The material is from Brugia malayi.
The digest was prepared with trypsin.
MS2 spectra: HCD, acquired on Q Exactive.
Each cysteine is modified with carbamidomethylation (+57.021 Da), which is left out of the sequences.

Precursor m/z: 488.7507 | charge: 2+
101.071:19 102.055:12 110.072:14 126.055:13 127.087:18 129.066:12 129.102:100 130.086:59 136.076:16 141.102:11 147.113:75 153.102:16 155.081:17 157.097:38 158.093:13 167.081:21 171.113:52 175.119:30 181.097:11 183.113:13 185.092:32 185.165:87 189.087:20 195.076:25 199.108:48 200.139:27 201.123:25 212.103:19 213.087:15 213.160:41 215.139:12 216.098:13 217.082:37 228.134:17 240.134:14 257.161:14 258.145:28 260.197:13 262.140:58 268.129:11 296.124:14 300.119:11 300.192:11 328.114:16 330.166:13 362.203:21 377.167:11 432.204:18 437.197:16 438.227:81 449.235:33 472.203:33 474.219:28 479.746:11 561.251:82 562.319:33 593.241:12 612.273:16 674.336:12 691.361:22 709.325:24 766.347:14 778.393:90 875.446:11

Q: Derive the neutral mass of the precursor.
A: (m/z − 1.00728) × 2 = 975.487 Da.

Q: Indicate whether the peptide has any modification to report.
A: No, none.

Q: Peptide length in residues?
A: Peptide length = 9 residues.

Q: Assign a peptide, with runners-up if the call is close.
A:
#1 TPSELSSQK (confidence 99%)

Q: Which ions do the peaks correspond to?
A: 147.113 (y1); 362.203 (y3); 449.235 (y4); 562.319 (y5); 691.361 (y6); 778.393 (y7); 875.446 (y8); 438.227 (y8^2); 199.108 (b2); 129.102 (y1-H2O); 130.086 (y1-NH3); 257.161 (y2-H2O); 432.204 (y4-NH3); 674.336 (y6-NH3); 181.097 (b2-H2O); 268.129 (b3-H2O); 171.113 (a2); 258.145 (a3); 479.746 (p-H2O^2); 330.166 (SEL internal); 101.071 (imm(Q)); 102.055 (imm(E))

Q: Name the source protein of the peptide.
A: Bm2363, isoform d; Bm2363, isoform e (Bma-ajm-1, A0A4E9EYC4), residues 676 to 684; the same sequence is also encoded elsewhere (other genes: 1).